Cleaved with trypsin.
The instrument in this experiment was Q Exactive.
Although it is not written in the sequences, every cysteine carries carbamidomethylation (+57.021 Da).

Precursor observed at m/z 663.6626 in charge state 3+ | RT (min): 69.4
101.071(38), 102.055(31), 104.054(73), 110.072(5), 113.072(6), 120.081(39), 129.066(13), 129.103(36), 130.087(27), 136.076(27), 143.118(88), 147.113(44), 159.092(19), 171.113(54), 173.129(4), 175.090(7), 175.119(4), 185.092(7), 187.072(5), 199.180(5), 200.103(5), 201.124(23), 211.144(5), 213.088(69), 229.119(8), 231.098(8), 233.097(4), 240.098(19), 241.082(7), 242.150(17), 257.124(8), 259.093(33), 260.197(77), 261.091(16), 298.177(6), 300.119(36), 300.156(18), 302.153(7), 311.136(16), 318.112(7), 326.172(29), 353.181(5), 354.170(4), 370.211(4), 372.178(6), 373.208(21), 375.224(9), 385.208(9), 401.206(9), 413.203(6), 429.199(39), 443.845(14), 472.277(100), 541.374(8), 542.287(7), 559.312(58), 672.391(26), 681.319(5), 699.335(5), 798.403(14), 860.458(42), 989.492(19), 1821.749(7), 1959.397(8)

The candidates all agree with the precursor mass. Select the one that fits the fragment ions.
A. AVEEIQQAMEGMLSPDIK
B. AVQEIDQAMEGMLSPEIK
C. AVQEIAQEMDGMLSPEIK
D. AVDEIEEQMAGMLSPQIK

Option A, AVEEIQQAMEGMLSPDIK.

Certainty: 99%
Explained peaks: 147.113 (y1), 260.197 (y2), 375.224 (y3), 472.277 (y4), 559.312 (y5), 672.391 (y6), 860.458 (y8), 989.492 (y9), 171.113 (b2), 300.156 (b3), 429.199 (b4), 542.287 (b5), 798.403 (b7), 129.103 (y1-H2O), 130.087 (y1-NH3), 143.118 (a2), 401.206 (a4), 173.129 (int(LS-CO)), 185.092 (int(SP)), 187.072 (int(EG)), 200.103 (int(QA)), 201.124 (int(LS)), 213.088 (int(PD)), 229.119 (int(VE)), 231.098 (int(EE-CO)), 233.097 (int(ME-CO)), 241.082 (int(EE-H2O)), 242.150 (int(IQ)), 257.124 (int(QQ)), 259.093 (int(EE)), 261.091 (int(ME)), 298.177 (int(LSP)), 300.119 (int(SPD)), 302.153 (int(GML)), 318.112 (int(MEG)), 326.172 (int(PDI)), 370.211 (int(IQQ)), 372.178 (int(EEI)), 413.203 (int(LSPD)), 101.071 (Imm-Q), 102.055 (Imm-E), 104.054 (Imm-M)